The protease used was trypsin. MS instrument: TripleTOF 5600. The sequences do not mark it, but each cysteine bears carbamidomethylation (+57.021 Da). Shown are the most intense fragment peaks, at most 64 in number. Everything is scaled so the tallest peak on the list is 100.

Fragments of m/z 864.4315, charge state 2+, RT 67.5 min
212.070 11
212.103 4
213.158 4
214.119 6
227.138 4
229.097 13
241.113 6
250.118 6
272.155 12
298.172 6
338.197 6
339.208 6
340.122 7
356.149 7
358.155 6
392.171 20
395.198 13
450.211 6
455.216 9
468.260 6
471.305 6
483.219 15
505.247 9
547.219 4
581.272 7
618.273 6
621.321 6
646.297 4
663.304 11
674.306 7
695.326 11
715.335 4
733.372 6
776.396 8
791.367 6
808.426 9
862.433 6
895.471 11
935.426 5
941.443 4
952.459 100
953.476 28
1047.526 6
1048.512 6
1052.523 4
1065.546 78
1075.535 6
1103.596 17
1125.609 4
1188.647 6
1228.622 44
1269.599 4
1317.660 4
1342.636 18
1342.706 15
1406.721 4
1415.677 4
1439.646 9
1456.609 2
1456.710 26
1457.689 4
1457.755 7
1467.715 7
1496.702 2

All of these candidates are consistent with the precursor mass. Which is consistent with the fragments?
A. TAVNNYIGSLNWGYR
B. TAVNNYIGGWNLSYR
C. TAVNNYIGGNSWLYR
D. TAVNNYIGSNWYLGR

A, namely TAVNNYIGSLNWGYR. Counting the matched b and y ions gives 12 for A, 8 for B, 8 for C and 10 for D.

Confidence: firm
Explained peaks: internal-VN = 214.119, b3 = 272.155, y3 = 395.198, b5-NH3 = 483.219, y4 = 581.272, b6 = 663.304, y5 = 695.326, b7 = 776.396, y6 = 808.426, y8-NH3 = 935.426, y8 = 952.459, y9-H2O = 1047.526, y9-NH3 = 1048.512, y9 = 1065.546, y10 = 1228.622, y11 = 1342.636, y12-NH3 = 1439.646, y12 = 1456.710